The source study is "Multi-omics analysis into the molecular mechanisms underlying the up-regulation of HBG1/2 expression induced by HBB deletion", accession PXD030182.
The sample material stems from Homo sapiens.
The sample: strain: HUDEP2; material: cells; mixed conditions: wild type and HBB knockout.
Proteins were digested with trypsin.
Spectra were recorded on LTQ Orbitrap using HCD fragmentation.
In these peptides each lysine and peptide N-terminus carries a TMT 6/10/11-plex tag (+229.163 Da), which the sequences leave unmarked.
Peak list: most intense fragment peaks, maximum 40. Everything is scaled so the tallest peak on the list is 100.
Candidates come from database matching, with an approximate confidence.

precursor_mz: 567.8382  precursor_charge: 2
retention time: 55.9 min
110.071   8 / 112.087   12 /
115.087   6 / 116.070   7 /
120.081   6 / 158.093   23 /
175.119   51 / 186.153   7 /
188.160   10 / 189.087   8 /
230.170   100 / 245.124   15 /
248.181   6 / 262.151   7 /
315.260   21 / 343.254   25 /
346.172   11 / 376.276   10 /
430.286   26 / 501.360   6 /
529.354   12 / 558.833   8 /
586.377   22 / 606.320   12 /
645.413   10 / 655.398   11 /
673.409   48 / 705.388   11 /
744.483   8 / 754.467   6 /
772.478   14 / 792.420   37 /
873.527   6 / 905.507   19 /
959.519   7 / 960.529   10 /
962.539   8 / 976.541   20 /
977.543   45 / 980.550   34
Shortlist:
1. LSVGSVTSR 0.99
Molecular formula: C45[13C]4H88N13[15N]O16
Mass error: +1.0 ppm
Matched intensity: 71%
Cleavages seen: 8 of 8
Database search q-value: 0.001
Organism: Homo sapiens
Precursor neutral mass: 1133.662 Da
Stretches of unproven order: none
Fragment ions:
110.071   8 "none" / 112.087   12 "immonium R-NH3" /
115.087   6 "none" / 116.070   7 "none" /
120.081   6 "none" / 158.093   23 "y1-NH3" /
175.119   51 "y1" / 186.153   7 "none" /
188.160   10 "none" / 189.087   8 "int(TS)" /
230.170   100 "tag ion" / 245.124   15 "y2-NH3" /
248.181   6 "none" / 262.151   7 "y2" /
315.260   21 "a1" / 343.254   25 "b1" /
346.172   11 "y3-NH3" / 376.276   10 "none" /
430.286   26 "b2" / 501.360   6 "a3" /
529.354   12 "b3" / 558.833   8 "precursor-H2O^2" /
586.377   22 "b4" / 606.320   12 "y6" /
645.413   10 "a5" / 655.398   11 "b5-H2O" /
673.409   48 "b5" / 705.388   11 "y7" /
744.483   8 "a6" / 754.467   6 "b6-H2O" /
772.478   14 "b6" / 792.420   37 "y8" /
873.527   6 "b7" / 905.507   19 "none" /
959.519   7 "none" / 960.529   10 "none" /
962.539   8 "none" / 976.541   20 "none" /
977.543   45 "none" / 980.550   34 "none"